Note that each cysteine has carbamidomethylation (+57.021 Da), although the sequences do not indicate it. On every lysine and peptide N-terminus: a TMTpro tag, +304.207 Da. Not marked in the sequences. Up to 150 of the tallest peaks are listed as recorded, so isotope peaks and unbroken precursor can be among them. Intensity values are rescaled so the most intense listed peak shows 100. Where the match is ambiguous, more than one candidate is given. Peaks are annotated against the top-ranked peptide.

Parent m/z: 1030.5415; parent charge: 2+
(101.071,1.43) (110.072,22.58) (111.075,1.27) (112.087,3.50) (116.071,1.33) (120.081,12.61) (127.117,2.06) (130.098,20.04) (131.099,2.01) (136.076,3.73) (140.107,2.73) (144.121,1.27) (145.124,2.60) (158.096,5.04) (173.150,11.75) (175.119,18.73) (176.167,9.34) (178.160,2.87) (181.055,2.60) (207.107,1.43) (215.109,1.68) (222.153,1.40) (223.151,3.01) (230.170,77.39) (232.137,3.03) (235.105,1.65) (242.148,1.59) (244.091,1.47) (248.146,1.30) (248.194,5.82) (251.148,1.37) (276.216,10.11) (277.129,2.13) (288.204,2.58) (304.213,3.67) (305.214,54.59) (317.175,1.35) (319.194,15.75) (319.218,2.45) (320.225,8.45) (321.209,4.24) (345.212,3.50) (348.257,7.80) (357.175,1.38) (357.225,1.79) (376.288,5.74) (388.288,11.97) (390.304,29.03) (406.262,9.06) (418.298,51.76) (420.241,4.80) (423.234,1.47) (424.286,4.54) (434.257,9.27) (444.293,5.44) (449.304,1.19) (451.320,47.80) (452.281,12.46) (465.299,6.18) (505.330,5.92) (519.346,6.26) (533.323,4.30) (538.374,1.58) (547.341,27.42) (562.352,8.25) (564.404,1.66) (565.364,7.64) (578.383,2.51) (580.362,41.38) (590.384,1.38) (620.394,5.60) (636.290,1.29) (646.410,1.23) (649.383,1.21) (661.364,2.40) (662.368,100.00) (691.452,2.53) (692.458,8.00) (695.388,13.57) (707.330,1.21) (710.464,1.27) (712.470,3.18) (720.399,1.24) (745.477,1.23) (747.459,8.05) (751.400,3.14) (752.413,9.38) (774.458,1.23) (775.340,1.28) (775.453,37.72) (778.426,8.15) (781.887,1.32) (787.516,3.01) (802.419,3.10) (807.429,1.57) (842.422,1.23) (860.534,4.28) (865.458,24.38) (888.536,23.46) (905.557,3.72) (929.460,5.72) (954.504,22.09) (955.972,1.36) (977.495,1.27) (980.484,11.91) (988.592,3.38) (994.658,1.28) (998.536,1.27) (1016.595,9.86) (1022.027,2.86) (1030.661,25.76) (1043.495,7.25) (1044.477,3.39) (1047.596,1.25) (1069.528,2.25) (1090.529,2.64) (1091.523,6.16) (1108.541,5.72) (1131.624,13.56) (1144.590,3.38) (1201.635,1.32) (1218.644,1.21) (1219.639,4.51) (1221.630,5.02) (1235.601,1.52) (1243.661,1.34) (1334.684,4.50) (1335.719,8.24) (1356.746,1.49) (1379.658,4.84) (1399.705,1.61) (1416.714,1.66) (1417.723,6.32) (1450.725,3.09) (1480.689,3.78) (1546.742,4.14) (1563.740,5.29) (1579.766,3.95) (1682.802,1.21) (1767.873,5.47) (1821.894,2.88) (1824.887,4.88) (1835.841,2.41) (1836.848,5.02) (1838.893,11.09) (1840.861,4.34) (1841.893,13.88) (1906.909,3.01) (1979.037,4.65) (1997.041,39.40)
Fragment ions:
ion	m/z
y1	451.320
y2	580.362
y3	695.388
y4	842.422
y5	929.460
y6	1044.477
b1	418.298
b2	547.341
b3	662.368
b4	775.453
b5	888.536
b6	1016.595
b7	1131.624
b8	1218.644
y2-H2O	562.352
y4-CH4SO	778.426
y5-CH4SO	865.458
y6-CH4SO	980.484
y7-CH4SO	1108.541
y8-CH4SO	1221.630
b8-NH3	1201.635
b10-CH4SO	1416.714
a1	390.304
a2	519.346
a4	747.459
precursor-CH4SO++	998.536
precursor-NH3++	1022.027
internal LQD	357.175
Imm-Q	101.071
tag ion	305.214
Best candidate: LEDLLQDSM(+15.99)DEK, probability 99%
PTMs: oxidation on M9 | Molecular formula: C75[13C]14H148N16[15N]4O32S | Theoretical neutral mass: 2059.0640 Da | Intensity explained: 45% | Bond coverage: 11 of 11 | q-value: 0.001 | From protein: Microtubule-actin cross-linking factor 1, isoforms 1/2/3/4/5 (MACF1, Q9UPN3) | Taxon: Homo sapiens

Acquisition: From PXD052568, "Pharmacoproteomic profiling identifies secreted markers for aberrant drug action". The specimen is from Homo sapiens. Recorded for this sample: strain: HepaRG. Digest: trypsin.